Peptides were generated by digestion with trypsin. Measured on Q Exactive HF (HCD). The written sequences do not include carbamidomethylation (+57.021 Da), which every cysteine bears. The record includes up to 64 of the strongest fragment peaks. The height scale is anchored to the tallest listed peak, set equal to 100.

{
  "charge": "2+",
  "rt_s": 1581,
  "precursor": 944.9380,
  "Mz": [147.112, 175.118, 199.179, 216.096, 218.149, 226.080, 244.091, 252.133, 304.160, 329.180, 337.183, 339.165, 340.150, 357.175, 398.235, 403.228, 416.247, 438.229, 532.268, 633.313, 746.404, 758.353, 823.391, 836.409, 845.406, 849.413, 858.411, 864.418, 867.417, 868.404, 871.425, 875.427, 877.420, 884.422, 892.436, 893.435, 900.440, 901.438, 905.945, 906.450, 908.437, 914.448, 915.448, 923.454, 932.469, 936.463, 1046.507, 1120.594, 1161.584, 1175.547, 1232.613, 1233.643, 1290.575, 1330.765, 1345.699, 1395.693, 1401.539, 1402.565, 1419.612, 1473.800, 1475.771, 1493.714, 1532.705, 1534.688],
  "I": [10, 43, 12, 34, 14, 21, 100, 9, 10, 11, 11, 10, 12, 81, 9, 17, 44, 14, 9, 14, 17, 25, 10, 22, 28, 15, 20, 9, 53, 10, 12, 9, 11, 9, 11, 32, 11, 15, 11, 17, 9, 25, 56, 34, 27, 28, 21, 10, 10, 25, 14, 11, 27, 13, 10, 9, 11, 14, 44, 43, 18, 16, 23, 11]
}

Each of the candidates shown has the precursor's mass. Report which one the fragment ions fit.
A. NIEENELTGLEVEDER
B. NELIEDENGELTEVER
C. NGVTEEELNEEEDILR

B, i.e. NELIEDENGELTEVER. Matched fragment ions of the b and y series: 4 for A, 15 for B and 1 for C.

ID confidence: 99%
Peak annotations:
| m/z | ion |
|---|---|
| 175.118 | y1+ |
| 304.160 | y2+ |
| 403.228 | y3+ |
| 532.268 | y4+ |
| 633.313 | y5+ |
| 746.404 | y6+ |
| 932.469 | y8+ |
| 1046.507 | y9+ |
| 1175.547 | y10+ |
| 1290.575 | y11+ |
| 1419.612 | y12+ |
| 1532.705 | y13+ |
| 823.391 | y14++ |
| 244.091 | b2+ |
| 357.175 | b3+ |
| 858.411 | y7-NH3+ |
| 914.448 | y8-H2O+ |
| 226.080 | b2-H2O+ |
| 339.165 | b3-H2O+ |
| 340.150 | b3-NH3+ |
| 216.096 | a2+ |
| 329.180 | a3+ |